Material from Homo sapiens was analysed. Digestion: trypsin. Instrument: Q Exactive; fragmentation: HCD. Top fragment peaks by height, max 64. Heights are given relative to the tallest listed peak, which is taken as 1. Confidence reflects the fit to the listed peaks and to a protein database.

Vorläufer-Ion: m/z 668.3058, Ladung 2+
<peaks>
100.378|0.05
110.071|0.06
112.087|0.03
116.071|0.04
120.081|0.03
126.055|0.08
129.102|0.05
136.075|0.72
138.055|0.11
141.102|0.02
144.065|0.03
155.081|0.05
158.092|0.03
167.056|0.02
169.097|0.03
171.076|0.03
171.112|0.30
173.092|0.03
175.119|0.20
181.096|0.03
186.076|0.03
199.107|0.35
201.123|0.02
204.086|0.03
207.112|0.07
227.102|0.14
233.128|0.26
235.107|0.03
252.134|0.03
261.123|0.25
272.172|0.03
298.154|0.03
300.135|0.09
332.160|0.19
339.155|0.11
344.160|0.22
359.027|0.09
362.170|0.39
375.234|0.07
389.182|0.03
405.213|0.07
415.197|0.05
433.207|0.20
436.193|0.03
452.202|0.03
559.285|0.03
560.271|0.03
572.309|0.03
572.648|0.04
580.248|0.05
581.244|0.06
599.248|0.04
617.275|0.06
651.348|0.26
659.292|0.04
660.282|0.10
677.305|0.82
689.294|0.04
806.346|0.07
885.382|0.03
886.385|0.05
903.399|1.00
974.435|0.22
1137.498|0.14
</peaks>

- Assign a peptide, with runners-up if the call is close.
    TPYAPEPGSTC[Carbamidomethyl]R [high]

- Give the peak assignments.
  imm R-17	112.087
imm Y	136.075
int AP-28	141.102
int PG	155.081
y1-17	158.092
int AP	169.097
a2	171.112
y1	175.119
b2-18	181.096
b2	199.107
int YA-28	207.112
int PE	227.102
int PY-28	233.128
int YA	235.107
int PY	261.123
int PYA	332.160
y6^2	339.155
b3-18	344.160
b3	362.170
a4	405.213
b4-18	415.197
b4	433.207
y3	436.193
y8^2	452.202
y5	580.248
y6-17	660.282
y6	677.305
y7	806.346
y8-18	885.382
y8	903.399
y9	974.435
y10	1137.498

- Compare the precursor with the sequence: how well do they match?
  The calculated m/z comes out at 668.3035, for an error of +3.4 ppm.

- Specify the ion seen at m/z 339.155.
  m/z 339.155 = y6^2; the last 6 residues (PGSTCR), charge 2+.